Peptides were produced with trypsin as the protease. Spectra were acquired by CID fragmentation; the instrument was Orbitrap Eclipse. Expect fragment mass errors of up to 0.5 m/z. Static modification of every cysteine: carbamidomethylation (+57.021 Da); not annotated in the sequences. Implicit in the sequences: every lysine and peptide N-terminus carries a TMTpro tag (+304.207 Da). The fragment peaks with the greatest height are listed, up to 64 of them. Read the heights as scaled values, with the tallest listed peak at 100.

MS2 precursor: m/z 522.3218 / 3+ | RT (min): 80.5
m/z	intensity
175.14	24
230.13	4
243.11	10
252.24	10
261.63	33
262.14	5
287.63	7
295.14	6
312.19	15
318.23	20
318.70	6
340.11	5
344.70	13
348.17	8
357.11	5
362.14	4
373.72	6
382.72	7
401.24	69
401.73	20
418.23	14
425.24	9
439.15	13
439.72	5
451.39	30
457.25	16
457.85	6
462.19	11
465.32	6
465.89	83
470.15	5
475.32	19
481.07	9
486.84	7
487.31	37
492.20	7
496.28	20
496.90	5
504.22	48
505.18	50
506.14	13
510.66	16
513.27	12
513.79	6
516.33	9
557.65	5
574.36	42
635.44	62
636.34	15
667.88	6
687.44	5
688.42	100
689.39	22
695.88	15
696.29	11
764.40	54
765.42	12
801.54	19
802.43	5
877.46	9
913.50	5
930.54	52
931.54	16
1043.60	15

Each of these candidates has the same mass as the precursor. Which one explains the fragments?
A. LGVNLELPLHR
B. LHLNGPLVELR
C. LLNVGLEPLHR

Result: A, LGVNLELPLHR. For the b and y ions, the match counts are 19 for A, 6 for B and 11 for C.

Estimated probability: 99%
Fragment assignments: {"688.42": "b4", "465.89": "b6 2+", "401.24": "b5 2+", "635.44": "y5", "764.40": "y6", "930.54": "b6", "504.22": "y4-H2O", "574.36": "b3 or y10 2+", "487.31": "y8-H2O 2+", "261.63": "y4 2+", "175.14": "y1", "689.39": "b4 isotope", "496.28": "y8 2+", "318.23": "y5 2+", "801.54": "b5", "475.32": "b2", "931.54": "b6 isotope", "695.88": "b10 2+", "1043.60": "b7", "312.19": "y2", "636.34": "y5 isotope", "418.23": "b1", "439.15": "y7 2+", "344.70": "b4 2+", "513.27": "b7-H2O 2+", "765.42": "y6 isotope", "425.24": "y3", "877.46": "y7", "516.33": "parent-H2O 3+", "382.72": "y6 2+", "295.14": "y2-NH3", "373.72": "y6-H2O 2+", "802.43": "b5 isotope", "913.50": "b6-NH3"}